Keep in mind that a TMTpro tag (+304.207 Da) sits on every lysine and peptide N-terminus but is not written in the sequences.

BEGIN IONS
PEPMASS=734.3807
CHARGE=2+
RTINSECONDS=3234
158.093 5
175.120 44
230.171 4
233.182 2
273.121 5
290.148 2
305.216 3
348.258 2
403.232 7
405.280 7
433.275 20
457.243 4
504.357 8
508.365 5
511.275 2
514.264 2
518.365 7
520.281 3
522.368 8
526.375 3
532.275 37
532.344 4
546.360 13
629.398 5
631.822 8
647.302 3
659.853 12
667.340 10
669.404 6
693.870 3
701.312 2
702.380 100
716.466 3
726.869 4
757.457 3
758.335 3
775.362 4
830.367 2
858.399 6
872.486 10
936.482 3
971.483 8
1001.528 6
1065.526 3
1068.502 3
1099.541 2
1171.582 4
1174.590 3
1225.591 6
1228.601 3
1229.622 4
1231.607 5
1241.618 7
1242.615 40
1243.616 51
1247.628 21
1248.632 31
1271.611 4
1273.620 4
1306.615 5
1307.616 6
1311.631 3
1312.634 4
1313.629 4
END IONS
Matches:
* QLM(+15.99)QDELDR (confidence 99%)
Share of listed intensity explained: 50%; Backbone bonds with an ion: 8 of 8; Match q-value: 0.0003; Protein: Unconventional myosin-Va (Myo5a, Q99104); Observed mass: 1466.747 Da; Order not fixed by the main ion series: none
Fragment annotation:
702.38,p-CH4SO++
175.12,y1+
532.28,y4+
433.28,b1+
546.36,b2+
872.49,b5-CH4SO+
971.48,y8-CH4SO+
403.23,y3+
405.28,a1+
518.37,a2+
858.40,y7-CH4SO+
1001.53,b6-CH4SO+
273.12,y2-NH3+
158.09,y1-NH3+
629.40,b3-CH4SO+
775.36,y6+
305.22,tag ion
647.30,y5+
757.46,b4-CH4SO+
936.48,b5+
758.34,y6-NH3+
1065.53,b6+
514.26,y4-H2O+
290.15,y2+

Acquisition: The sample material stems from Mus musculus. Sample details: run type: fraction series; material: hippocampus; fraction: 27. Digestion: trypsin. Instrument: Orbitrap Exploris 480, HCD.